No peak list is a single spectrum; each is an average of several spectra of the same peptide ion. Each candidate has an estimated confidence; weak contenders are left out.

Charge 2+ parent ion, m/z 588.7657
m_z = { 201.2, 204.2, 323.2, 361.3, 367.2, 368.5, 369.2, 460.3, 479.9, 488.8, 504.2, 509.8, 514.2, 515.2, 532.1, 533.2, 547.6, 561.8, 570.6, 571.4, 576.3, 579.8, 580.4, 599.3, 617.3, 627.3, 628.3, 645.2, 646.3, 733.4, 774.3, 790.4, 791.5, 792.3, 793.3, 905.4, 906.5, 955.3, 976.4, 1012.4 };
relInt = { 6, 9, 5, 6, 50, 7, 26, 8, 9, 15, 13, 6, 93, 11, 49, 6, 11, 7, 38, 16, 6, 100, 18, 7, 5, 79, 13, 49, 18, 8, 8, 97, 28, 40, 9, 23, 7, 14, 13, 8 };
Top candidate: EAADYIM(+15.99)YGK
Posterior probability: 99%
Calculated mass: 1175.5169 Da
Share of listed intensity explained: 82%
Bonds covered: 7 of 9
Protein: DNA-directed RNA polymerases I, II, and III subunit RPABC3 (rpb8, Q92399)
Taxon: Schizosaccharomyces pombe
Residues the ladder does not order: E1-A2, G9-K10
Annotated peaks:
- 204.2: y2
- 367.2: y3
- 514.2: y4
- 627.3: y5
- 790.4: y6
- 905.4: y7
- 976.4: y8
- 488.8: y8++
- 201.2: b2
- 479.9: y8-H2O++
- 369.2: b4-H2O
- 532.1: b5-H2O
- 645.2: b6-H2O
- 792.3: b7-H2O
- 955.3: b8-H2O
- 1012.4: b9-H2O
- 579.8: parent-H2O++
- 515.2: y4 isotope
- 628.3: y5 isotope
- 646.3: b6-H2O isotope
- 791.5: y6 isotope
- 793.3: b7-H2O isotope
- 906.5: y7 isotope

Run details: Source organism: Schizosaccharomyces pombe. Dissociation method: CID. Fragment m/z values are accurate only to about 0.5.